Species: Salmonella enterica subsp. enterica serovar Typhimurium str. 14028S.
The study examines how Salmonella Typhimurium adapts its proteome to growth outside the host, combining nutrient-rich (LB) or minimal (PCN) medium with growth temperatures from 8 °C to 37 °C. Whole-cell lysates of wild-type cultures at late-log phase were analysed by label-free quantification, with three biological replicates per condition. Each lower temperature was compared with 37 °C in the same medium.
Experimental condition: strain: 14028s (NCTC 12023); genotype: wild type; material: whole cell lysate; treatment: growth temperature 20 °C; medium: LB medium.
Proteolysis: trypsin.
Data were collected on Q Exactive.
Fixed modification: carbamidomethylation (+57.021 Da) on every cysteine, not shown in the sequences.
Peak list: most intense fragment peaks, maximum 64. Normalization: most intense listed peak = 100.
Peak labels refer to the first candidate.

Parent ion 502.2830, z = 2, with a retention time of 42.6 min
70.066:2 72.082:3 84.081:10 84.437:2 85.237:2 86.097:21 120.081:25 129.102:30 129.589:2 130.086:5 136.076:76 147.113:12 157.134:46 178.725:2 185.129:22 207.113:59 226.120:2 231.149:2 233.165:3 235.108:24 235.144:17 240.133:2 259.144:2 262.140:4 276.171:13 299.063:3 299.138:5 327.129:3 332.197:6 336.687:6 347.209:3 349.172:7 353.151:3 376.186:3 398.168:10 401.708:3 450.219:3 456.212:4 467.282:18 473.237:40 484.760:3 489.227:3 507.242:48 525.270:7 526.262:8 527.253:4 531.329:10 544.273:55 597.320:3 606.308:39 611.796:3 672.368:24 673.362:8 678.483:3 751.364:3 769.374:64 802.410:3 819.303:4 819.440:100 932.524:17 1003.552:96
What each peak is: 819.440 y7; 1003.552 p; 544.273 y5; 157.134 a2; 473.237 y4; 129.102 y1-H2O; 120.081 imm. F; 672.368 y6; 185.129 b2; 86.097 imm. L/I; 932.524 y8; 276.171 internal FK; 147.113 y1; 84.081 imm. K-NH3; 398.168 internal APND; 531.329 b5; 526.262 y5-H2O; 332.197 b3; 336.687 y6^2+; 130.086 y1-NH3; 456.212 y4-NH3; 262.140 y2; 802.410 y7-NH3; 327.129 internal PND; 376.186 y3; 401.708 y7-NH3^2+; 347.209 internal FKA; 70.066 imm. P
Suggested sequence: ALFKAPNDK (0.99)
Mods: none; Monoisotopic mass: 1002.5498 Da; Share of listed intensity explained: 58%; Cleavages seen: 8 of 8; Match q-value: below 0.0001; Observed mass: 1002.551 Da
Probable co-eluting peptide: AYYVGTDSK [z=2] - 235.108 b2; 349.172 y3; 450.219 y4; 507.242 y5; 606.308 y6; 769.374 y7